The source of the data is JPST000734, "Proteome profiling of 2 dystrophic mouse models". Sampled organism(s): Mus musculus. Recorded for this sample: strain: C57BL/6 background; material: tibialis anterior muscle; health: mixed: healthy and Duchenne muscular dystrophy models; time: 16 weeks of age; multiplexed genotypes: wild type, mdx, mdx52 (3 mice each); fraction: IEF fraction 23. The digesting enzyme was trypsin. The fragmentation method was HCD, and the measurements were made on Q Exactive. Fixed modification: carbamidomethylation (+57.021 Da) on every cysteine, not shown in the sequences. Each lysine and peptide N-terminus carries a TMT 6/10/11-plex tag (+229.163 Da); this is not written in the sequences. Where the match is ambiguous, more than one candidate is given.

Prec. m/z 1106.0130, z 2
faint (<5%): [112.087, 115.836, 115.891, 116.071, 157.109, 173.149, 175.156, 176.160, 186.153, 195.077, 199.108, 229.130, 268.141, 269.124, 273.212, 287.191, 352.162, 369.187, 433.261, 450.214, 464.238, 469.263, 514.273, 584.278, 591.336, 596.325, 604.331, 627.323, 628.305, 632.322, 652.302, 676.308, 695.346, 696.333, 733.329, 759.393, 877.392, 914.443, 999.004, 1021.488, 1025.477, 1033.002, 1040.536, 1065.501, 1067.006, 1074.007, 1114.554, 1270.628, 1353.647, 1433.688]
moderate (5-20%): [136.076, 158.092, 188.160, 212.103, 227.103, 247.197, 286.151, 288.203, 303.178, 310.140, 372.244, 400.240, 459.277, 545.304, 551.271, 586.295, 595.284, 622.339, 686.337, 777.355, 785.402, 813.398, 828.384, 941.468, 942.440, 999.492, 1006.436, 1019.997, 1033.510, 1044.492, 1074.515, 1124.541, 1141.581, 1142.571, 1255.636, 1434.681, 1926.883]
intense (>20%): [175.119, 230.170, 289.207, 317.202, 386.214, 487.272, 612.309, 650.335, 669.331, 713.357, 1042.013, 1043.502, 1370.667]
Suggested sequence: SM(+15.99)SYYETVLDTPEM(+15.99)QR
Probability: 0.99
Elemental formula: C91[13C]4H148N21[15N]O34S2; Calculated monoisotopic mass: 2210.0074 Da; Error: +1.8 ppm; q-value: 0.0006; Order not shown by the fragments: T7-D10, P12-E13
Interpreted peaks: {"immonium R-NH3": 112.087, "immonium Y": 136.076, "y1-H2O": 157.109, "y1-NH3": 158.092, "y1": 175.119, "whole tag": 230.170, "y2-NH3": 286.151, "a1": 289.207, "y2": 303.178, "b1": 317.202, "y3-CH4SO": 386.214, "b2-CH4SO": 400.240, "y3": 450.214, "b2": 464.238, "b3-CH4SO": 487.272, "b3": 551.271, "y5-CH4SO": 612.309, "b4-CH4SO": 650.335, "y5": 676.308, "y6-CH4SO": 713.357, "y6": 777.355, "b5-CH4SO": 813.398, "y7-CH4SO": 828.384, "b5": 877.392, "y8-CH4SO": 941.468, "b6-CH4SO": 942.440, "b6": 1006.436, "y9-CH4SO": 1040.536, "prec-CH4SO++": 1074.007, "y10-CH4SO": 1141.581, "b9-CH4SO": 1255.636, "y11-CH4SO": 1270.628, "b10-CH4SO": 1370.667, "y12-CH4SO": 1433.688, "b10": 1434.681}